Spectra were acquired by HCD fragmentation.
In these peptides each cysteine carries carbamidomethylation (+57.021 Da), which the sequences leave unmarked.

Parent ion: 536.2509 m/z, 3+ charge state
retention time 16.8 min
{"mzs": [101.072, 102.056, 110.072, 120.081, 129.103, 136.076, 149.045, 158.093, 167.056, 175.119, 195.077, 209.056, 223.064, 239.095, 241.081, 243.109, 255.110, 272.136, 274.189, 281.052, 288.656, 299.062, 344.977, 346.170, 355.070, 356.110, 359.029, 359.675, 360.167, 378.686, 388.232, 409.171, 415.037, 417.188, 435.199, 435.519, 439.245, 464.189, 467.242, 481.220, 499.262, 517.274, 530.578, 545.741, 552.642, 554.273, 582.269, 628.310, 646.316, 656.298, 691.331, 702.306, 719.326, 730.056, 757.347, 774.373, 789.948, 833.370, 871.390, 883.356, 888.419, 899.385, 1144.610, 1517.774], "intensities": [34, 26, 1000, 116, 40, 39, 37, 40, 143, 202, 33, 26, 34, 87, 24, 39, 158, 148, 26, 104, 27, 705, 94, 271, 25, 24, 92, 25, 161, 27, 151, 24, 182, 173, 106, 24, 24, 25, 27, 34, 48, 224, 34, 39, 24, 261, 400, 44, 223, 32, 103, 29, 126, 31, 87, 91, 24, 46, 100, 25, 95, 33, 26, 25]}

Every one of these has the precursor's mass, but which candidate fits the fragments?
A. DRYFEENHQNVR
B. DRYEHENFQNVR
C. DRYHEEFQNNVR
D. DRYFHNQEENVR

Best fit: D
The matched b and y ions number 6 for A, 5 for B, 5 for C and 16 for D.

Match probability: 99%
Peaks accounted for: {"immonium H": 110.07, "b4": 582.27, "a4": 554.27, "y4": 517.27, "y5": 646.32, "y1": 175.12, "b6^2": 417.19, "b5^2": 360.17, "b2-17": 255.11, "y3": 388.23, "b2": 272.14, "b5": 719.33, "immonium F": 120.08, "b3": 435.20, "a5": 691.33, "y7-17": 871.39, "y7": 888.42, "y6": 774.37, "y6-17": 757.35, "y4-18": 499.26, "b6": 833.37, "y5-18": 628.31, "y1-17": 158.09, "int NQ": 243.11, "immonium Y": 136.08, "b8^2": 545.74, "b7^2": 481.22, "precursor-17^3": 530.58, "immonium Q": 101.07, "b5-17": 702.31, "y6-18^2": 378.69, "int RYF": 467.24, "immonium E": 102.06, "y2": 274.19}